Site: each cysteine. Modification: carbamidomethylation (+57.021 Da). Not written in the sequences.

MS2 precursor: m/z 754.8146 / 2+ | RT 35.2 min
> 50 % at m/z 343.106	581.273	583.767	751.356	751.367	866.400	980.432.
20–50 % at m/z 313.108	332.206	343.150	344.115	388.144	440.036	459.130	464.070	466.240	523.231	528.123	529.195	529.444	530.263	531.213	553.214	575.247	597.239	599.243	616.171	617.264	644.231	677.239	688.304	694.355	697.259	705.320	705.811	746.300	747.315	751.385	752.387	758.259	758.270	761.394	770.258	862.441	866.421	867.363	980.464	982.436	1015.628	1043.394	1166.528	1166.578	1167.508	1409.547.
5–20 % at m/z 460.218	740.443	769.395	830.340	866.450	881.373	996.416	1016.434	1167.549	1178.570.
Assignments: 466.240 y3 +QYR | 581.273 y4 +D | 694.355 y5 +L | 751.367 y6 +G | 866.400 y7 +D | 980.432 y8 +N | 1166.528 y9 +W | 583.767 y9++ | 1409.547 y10 +Y(ph) | 343.106 b2 +VY(ph) | 529.195 b3 +W | 758.259 b5 +ND | 1043.394 b8 +GLD | 575.247 y9-NH3++ | 746.300 parent-NH3++
Candidate: VY(ph)WNDGLDQYR, confident
PTMs: phosphorylation on Y2 | Elemental formula: C65H90N17O23P | Monoisotopic mass: 1507.6133 Da | Error: +0.9 ppm | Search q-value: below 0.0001 | Source protein: Bifunctional 3'-phosphoadenosine 5'-phosphosulfate synthase 1 (PAPSS1, O43252) | Taxon: Homo sapiens | Measured neutral mass: 1507.615 Da | Stretches of unproven order: Q9-R11

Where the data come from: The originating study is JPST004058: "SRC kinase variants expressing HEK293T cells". organism=Homo sapiens. Experimental condition: strain: HEK293T; material: cell lysate; extract: TiO2 phosphopeptide enrichment. The protein sample was treated with trypsin for digestion.